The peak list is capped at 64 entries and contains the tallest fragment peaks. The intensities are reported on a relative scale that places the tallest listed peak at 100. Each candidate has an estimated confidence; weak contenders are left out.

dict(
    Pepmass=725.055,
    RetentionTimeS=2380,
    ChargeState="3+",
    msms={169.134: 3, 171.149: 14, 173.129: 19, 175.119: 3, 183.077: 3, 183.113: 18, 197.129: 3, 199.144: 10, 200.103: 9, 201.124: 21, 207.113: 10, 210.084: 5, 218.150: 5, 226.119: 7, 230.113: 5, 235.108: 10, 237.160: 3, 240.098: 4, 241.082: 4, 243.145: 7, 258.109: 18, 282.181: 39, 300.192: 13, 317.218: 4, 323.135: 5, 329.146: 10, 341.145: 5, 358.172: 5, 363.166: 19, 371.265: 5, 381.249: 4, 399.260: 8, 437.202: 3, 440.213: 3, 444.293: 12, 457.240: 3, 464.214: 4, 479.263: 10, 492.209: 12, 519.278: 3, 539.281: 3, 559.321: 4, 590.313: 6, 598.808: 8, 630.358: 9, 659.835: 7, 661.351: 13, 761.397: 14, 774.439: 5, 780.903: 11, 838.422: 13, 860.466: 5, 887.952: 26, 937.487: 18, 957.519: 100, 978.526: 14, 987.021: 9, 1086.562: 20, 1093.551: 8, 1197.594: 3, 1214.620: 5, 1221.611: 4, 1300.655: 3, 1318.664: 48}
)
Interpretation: VTVVVDNKPGAN(+0.98)GFIAASDVAK, 99%
PTMs: deamidation on N12
Formula: C96H157N25O32
Monoisotopic mass: 2172.1426 Da
Matched intensity: 55%
Protein's organism: Cupriavidus necator
Residues the ladder does not order: V1-T2, N7-K8, G10-A11, G13-F14, S18-D19, A21-K22
Identified fragments: 1318.664 -> y14 | 282.181 -> b3-H2O | 887.952 -> y18++ | 201.124 -> b2 | 173.129 -> a2 | 183.113 -> b2-H2O | 937.487 -> y19++ | 171.149 -> int(VV-CO) | 978.526 -> y10 | 300.192 -> b3 | 838.422 -> y17++ | 661.351 -> y7 | 780.903 -> y16++ | 199.144 -> int(VV) | 329.146 -> int(VDN) | 987.021 -> y20++ | 399.260 -> b4 | 1093.551 -> y11 | 659.835 -> y14++ | 226.119 -> int(PGA) | 243.145 -> int(NK) | 590.313 -> y6 | 218.150 -> y2 | 341.145 -> int(PGAN(+0.98)) | 371.265 -> a4 | 358.172 -> int(DNK) | 230.113 -> int(AAS) | 774.439 -> y8 | 317.218 -> y3 | 381.249 -> b4-H2O | 1221.611 -> y13 | 519.278 -> y5 | 457.240 -> int(VDNK) | 1300.655 -> y14-H2O

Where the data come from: Organism(s): Cupriavidus necator H16. Sample details: strain: H16 (DSM 428); genome: GCA_000009285.2; material: whole cells; setting: chemostat steady state; medium: minimal medium, ammonium limitation (fructose carbon source); dilution rate: 0.20 per hour. Digested with trypsin. Fragmentation by HCD; spectra measured on Q Exactive HF.